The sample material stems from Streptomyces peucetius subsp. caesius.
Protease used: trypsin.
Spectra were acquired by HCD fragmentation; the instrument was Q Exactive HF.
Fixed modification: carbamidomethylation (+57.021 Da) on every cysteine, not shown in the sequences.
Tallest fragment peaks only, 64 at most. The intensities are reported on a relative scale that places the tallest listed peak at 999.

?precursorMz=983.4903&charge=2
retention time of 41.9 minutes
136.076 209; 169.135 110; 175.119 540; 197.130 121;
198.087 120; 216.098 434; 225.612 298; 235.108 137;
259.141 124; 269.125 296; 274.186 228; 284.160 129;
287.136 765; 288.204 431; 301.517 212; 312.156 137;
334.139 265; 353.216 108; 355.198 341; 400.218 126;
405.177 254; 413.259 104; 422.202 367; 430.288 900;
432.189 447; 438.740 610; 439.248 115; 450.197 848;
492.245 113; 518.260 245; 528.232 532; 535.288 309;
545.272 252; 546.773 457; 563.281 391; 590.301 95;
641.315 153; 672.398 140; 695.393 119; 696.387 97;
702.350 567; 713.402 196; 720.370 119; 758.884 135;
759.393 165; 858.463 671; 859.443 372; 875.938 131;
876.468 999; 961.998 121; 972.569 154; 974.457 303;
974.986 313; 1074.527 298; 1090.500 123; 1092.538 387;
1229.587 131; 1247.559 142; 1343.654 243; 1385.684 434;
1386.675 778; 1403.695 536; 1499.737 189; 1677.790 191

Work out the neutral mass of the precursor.
That works out to 1964.966 Da: (m/z − 1.00728) × 2.

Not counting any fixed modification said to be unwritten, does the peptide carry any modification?
No, none.

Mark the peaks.
| m/z | ion |
|---|---|
| 136.08 | Imm-Y |
| 169.14 | internal PV-CO |
| 175.12 | y1+ |
| 197.13 | internal PV |
| 198.09 | b3-H2O+ |
| 216.10 | b3+ |
| 235.11 | internal AY |
| 259.14 | a4+ |
| 269.13 | b4-H2O+ |
| 274.19 | y2+ |
| 287.14 | b4+ |
| 312.16 | internal PVD |
| 413.26 | y3-NH3+ |
| 422.20 | a5+ |
| 430.29 | y3+ |
| 432.19 | b5-H2O+ |
| 450.20 | b5+ |
| 528.23 | internal PVDTD |
| 535.29 | a6+ |
| 545.27 | b6-H2O+ |
| 546.77 | y9++ |
| 563.28 | b6+ |
| 695.39 | y6-H2O+ |
| 696.39 | y6-NH3+ |
| 702.35 | y12++ |
| 713.40 | y6+ |
| 758.88 | y13++ |
| 759.39 | b8+ |
| 858.46 | y7-H2O+ |
| 859.44 | y7-NH3+ |
| 875.94 | y15++ |
| 876.47 | y7+ |
| 974.46 | y8-NH3+ |
| 1074.53 | y9-H2O+ |
| 1090.50 | b11+ |
| 1092.54 | y9+ |
| 1385.68 | y12-H2O+ |
| 1386.68 | y12-NH3+ |
| 1403.70 | y12+ |
| 1499.74 | y13-NH3+ |

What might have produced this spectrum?
SGAAYLPVDTDYPADRVR
Probability correct: 99%
Competing matches: n/a

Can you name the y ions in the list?
y1, y2, y3, y6, y7, y9, y12, y13 and y15.

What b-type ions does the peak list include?
b3, b4, b5, b6, b8 and b11.

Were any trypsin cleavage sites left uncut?
The missed-cleavage count is 1, with no cut after R16.